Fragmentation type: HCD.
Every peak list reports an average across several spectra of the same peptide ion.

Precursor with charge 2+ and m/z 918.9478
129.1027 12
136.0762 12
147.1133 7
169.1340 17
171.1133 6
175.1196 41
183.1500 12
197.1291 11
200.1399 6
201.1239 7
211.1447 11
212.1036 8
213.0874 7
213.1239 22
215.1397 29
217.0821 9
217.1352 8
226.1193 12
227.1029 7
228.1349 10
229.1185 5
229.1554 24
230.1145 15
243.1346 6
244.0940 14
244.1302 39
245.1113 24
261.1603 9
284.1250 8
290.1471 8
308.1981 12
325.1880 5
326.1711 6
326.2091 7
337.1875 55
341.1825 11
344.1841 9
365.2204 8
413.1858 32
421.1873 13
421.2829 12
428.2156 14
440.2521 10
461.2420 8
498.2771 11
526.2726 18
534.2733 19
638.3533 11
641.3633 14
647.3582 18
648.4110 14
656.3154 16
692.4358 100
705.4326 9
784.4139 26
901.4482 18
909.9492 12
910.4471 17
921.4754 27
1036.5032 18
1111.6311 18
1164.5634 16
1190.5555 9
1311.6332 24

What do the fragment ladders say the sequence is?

Charge 2+ and m/z 918.9478 put the neutral mass of the precursor at 1835.881 Da.

Here is the y series, read from the C-terminus and starting from water plus a proton (19.018):
y1 175.1196: +156.1018 = R
y2 290.1471: +115.0275 = D
y3 421.1873: +131.0402 = M
y4 534.2733: +113.0860 = L/I
y5 647.3582: +113.0849 = L/I
y6 784.4139: +137.0557 = H
y7 921.4754: +137.0615 = H
y8 1036.5032: +115.0278 = D
y9 1164.5634: +128.0602 = Q
y10 1311.6332: +147.0698 = F
MH+ minus the last y ion: 525.26 = an unread stretch

b series read N-terminus first; origin at a proton (1.007):
b? 413.1858: +412.1785 = an unread stretch
b? 526.2726: +113.0868 = L/I
b? 1190.5555: +664.2829 = an unread stretch

So far the sequence reads <gap 412.1785>LFQDHHLLMDR, with masses in place of the unread parts. L is written for L/I.

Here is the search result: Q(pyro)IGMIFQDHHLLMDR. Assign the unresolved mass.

412.1785 Da is Q(pyro)IGM, whose residues add up to 412.178.
Its calculated mass is 1835.881 Da, and the precursor gives 1835.881.

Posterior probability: 99%
Interpreted peaks: 175.1196: y1 | 413.1858: b4 | 921.4754: y7 | 784.4139: y6 | 1311.6332: y10 | 534.2733: y4 | 647.3582: y5 | 1036.5032: y8 | 526.2726: b5 | 910.4471: precursor-NH3^2+ | 1164.5634: y9 | 656.3154: y10^2+ | 421.1873: y3 | 909.9492: precursor-H2O^2+ | 197.1291: a2 | 498.2771: a5 | 1190.5555: b10 | 290.1471: y2 | 461.2420: y7^2+